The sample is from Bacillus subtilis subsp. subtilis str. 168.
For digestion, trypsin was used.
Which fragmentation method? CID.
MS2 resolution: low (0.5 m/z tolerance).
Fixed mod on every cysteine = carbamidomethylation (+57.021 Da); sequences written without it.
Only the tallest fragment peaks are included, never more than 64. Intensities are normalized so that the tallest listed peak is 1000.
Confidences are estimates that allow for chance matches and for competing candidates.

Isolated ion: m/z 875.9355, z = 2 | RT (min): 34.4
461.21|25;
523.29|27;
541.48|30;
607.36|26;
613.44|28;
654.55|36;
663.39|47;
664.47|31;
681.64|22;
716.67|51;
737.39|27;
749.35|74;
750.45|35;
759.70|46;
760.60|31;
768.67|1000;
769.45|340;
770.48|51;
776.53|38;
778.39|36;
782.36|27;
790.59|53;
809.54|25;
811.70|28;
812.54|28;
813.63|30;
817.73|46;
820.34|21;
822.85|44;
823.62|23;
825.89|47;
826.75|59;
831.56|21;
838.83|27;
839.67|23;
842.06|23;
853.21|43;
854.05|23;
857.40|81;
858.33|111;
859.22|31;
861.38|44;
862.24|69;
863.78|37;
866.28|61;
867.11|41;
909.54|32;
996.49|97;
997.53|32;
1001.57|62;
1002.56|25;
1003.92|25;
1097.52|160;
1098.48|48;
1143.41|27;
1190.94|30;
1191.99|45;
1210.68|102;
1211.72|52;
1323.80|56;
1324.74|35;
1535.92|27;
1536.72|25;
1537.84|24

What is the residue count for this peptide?
The peptide has 17 residues.

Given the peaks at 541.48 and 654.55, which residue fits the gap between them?
Subtraction gives 113.07, which matches the residue mass of leucine or isoleucine (L/I) (113.08).

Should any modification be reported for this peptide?
Negative.

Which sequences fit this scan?
1) GAGEILLTSMDSDGEKK - high

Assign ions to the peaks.
ion	m/z
y(4)	461.21
y(6)	663.39
y(7)	778.39
y(8)	909.54
y(9)	996.49
y(10)	1097.52
y(11)	1210.68
y(12)	1323.80
b(6)	541.48
b(7)	654.55
b(6)-H2O	523.29
b(8)-H2O	737.39
y(9) iso1	997.53
y(10) iso1	1098.48
y(11) iso1	1211.72
y(12) iso1	1324.74

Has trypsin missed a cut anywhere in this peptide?
It contains 1, located after K16.

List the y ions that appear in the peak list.
y4, y6, y7, y8, y9, y10, y11 and y12.

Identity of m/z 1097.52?
Ion: y(10). m/z: 1097.52. Corresponds to the last 10 residues (TSMDSDGEKK), charge 1+.